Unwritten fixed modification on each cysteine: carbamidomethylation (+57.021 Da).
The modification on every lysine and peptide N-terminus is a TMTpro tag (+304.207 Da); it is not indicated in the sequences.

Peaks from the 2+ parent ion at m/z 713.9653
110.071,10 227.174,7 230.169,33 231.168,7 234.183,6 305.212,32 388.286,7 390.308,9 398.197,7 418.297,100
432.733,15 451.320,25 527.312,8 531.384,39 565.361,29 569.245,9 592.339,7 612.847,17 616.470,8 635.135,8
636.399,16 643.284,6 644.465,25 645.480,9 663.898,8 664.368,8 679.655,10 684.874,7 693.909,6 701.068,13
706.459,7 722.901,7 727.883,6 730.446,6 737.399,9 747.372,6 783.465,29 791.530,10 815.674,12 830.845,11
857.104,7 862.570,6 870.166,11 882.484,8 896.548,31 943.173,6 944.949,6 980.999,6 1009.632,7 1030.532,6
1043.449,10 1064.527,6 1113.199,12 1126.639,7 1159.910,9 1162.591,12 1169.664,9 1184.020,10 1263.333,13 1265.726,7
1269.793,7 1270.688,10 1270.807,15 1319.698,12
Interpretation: LLIFANK (35%) / LLLFANK (30%) / ILIFANK (30%)
The sequence fits with Ile and with Leu.
Observed mass: 1425.916 Da
What each peak is for the first candidate: 227.174 internal LI, 305.212 tag ion, 418.297 b1, 451.320 y1, 531.384 b2, 565.361 y2, 616.470 a3, 636.399 y3, 644.465 b3, 783.465 y4, 791.530 b4, 862.570 b5, 896.548 y5, 1009.632 y6

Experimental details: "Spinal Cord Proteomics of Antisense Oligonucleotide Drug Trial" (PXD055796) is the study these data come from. Sample species: Homo sapiens. Recorded for this sample: run type: fraction series; material: spinal cord tissue; extract: high-pH reversed-phase peptide fraction; fraction: 60. Cleaved with trypsin. Instrument and fragmentation method: Orbitrap Astral, HCD.